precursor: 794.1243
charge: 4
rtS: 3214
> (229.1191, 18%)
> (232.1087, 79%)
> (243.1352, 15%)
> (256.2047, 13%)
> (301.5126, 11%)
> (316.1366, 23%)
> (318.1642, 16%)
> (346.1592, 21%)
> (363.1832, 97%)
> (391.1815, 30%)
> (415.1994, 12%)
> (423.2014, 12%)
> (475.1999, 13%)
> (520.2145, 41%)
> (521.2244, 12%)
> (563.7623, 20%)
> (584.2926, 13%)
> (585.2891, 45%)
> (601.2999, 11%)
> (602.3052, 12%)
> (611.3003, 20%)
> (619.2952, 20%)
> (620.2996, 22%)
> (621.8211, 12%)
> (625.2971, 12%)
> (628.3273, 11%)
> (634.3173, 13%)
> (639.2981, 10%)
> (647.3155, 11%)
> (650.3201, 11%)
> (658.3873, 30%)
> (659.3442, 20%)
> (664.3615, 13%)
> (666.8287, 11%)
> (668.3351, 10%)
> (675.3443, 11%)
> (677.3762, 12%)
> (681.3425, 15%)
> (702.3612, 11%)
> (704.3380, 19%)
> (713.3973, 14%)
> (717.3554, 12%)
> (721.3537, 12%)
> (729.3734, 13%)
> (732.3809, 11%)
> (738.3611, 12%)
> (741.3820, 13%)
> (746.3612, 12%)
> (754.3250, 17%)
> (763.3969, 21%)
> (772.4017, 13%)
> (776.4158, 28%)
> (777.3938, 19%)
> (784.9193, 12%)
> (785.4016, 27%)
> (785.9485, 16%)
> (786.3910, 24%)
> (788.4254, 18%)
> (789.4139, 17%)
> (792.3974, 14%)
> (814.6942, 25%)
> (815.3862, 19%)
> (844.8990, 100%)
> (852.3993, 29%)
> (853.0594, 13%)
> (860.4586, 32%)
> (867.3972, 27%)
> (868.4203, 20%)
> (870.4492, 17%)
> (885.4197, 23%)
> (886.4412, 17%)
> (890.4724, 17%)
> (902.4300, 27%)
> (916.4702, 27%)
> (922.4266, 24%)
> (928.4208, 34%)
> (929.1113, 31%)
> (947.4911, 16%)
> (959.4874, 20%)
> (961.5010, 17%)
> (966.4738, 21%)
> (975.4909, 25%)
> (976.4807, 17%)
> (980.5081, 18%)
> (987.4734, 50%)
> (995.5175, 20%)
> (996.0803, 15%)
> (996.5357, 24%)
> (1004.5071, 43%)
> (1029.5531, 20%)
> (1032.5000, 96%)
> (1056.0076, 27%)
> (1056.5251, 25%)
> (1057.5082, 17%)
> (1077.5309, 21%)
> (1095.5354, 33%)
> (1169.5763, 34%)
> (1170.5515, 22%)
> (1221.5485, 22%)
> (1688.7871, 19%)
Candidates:
#1 [Carbamidomethyl]-FWEVISDEHGIDPTGTYHGDSDLQLER (confidence 35%)
Identified fragments:
  658.3873 y5+
  860.4586 y7+
  975.4909 y8+
  1032.5000 y9+
  1169.5763 y10+
  585.2891 y10++
  666.8287 y11++
  717.3554 y12++
  1688.7871 y15+
  844.8990 y15++
  902.4300 y16++
  987.4734 y18++
  1056.0076 y19++
  704.3380 y19+++
  1221.5485 y22++
  814.6942 y22+++
  852.3993 y23+++
  885.4197 y24+++
  928.4208 y25+++
  391.1815 b2+
  520.2145 b3+
  619.2952 b4+
  732.3809 b5+
  363.1832 a2+
  415.1994 internal WEV
  423.2014 internal HGID

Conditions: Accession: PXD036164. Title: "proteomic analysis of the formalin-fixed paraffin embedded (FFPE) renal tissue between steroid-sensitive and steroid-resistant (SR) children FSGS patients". Sample source (organism): Homo sapiens. Experimental condition: material: kidney biopsy, formalin-fixed paraffin-embedded; clinical group: focal segmental glomerulosclerosis (children). Enzyme: trypsin. These are HCD spectra acquired on Q Exactive HF.